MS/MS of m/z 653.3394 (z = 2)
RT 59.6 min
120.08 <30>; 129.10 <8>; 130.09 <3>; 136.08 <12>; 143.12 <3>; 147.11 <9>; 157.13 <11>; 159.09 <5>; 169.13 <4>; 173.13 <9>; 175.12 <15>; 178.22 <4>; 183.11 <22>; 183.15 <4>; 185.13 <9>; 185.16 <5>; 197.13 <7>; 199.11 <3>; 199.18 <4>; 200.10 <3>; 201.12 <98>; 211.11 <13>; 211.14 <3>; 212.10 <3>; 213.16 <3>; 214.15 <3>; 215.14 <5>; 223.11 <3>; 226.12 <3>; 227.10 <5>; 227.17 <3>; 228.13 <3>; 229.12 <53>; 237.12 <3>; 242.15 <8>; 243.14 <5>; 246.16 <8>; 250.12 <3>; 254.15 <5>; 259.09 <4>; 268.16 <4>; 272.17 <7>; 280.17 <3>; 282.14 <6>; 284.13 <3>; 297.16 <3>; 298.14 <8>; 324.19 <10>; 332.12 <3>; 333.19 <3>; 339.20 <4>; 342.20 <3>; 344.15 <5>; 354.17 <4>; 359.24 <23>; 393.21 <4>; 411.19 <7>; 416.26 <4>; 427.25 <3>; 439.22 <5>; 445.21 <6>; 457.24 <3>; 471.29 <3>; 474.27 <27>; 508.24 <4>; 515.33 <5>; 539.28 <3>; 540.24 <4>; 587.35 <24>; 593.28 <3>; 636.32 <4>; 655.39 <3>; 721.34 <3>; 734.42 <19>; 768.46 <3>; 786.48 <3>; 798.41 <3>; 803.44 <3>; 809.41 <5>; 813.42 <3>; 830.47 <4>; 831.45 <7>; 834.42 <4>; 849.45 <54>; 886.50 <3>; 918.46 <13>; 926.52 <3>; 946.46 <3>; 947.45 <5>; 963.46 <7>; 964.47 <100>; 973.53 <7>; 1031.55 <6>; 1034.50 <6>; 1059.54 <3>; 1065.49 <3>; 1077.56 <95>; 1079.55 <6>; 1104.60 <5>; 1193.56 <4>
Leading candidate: EVLDS(fo)FLDLAR
Chance of being right: 0.90
Modifications: formylation on S5; Calculated mass: 1304.6612 Da; Precursor error: +2.3 ppm; Matched intensity: 63%; Bond coverage: 9 of 10; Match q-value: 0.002; Source protein: Neutral amino acid transporter B(0) (SLC1A5, Q15758); Order taken from the database: E1-V2
Fragment annotation: y8 at 964.47, a2 at 201.12, y9 at 1077.56, y7 at 849.45, b2 at 229.12, imm(F) at 120.08, y4 at 474.27, y5 at 587.35, y3 at 359.24, y6 at 734.42, y1 at 175.12, b2-H2O at 211.11, int. LA-CO at 157.13, b3-H2O at 324.19, int. LA at 185.13, y2 at 246.16, int. VL-CO at 185.16, b4-H2O at 439.22, int. LDS(fo) at 344.15, int. VL at 213.16, y9^2+ at 539.28, y9-H2O at 1059.54, y8-H2O at 946.46, b3 at 342.20

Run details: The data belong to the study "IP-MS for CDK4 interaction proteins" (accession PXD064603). The origin of the sample is Homo sapiens. Recorded for this sample: strain: HEK-293T; material: cells; genotype: Flag-CDK4 overexpression; treatment: anti-Flag immunoprecipitation; time: 48 h after transfection; extract: Flag M2-agarose pull-down, SDS-PAGE. The proteins underwent trypsin digestion. The instrument in this experiment was Orbitrap Fusion Lumos; ions were fragmented by HCD.